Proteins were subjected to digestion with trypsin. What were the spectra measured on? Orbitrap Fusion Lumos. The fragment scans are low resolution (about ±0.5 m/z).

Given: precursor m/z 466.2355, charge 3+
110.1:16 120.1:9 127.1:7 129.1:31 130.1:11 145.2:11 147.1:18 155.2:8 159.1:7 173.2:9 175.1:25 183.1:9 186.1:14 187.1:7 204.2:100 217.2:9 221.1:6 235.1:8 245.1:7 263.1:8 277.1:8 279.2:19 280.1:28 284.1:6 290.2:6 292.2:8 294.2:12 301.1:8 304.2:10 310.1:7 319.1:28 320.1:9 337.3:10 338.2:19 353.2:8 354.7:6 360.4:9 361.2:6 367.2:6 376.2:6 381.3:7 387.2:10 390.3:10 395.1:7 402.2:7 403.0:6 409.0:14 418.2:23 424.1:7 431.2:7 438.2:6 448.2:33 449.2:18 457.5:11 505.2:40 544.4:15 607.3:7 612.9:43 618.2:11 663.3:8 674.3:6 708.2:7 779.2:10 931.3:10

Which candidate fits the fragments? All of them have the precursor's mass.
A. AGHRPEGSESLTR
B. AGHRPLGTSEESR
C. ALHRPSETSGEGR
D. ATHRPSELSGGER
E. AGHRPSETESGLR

Best fit: D

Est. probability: 0.99
Marked peaks:
- H immonium, 110.1
- a2, 145.2
- b2, 173.2
- y1, 175.1
- y2, 304.2
- b3, 310.1
- b7-H2O^2+, 381.3
- b7^2+, 390.3
- y4, 418.2
- b4-H2O, 448.2
- y5, 505.2
- y10^2+, 544.4
- y11^2+, 612.9
- y6, 618.2
- y12^2+, 663.3
- b7, 779.2
- y9, 931.3